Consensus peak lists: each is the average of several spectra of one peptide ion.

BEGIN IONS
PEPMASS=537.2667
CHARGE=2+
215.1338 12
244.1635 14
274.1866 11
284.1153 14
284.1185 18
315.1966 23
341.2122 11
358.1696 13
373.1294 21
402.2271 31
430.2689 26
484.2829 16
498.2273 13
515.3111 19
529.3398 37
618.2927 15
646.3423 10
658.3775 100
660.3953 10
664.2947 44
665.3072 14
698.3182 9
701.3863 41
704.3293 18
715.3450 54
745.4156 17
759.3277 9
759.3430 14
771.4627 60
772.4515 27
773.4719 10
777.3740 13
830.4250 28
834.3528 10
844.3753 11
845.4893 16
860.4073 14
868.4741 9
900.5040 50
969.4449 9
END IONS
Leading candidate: NEEWLSAPK
Certainty: near certain, 99%
Mods: none | Elemental formula: C48H72N12O16 | Share of listed intensity explained: 21% | Order not fixed by the main ion series: N1-E2, P8-K9
Matched peaks:
ion	m/z
y2+	244.1635
y3+	315.1966
b3+	373.1294
y4+	402.2271
y5+	515.3111
y6+	701.3863
b6+	759.3277
y7+	830.4250

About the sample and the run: Species sampled: Zea mays. Fragmentation was done with CID.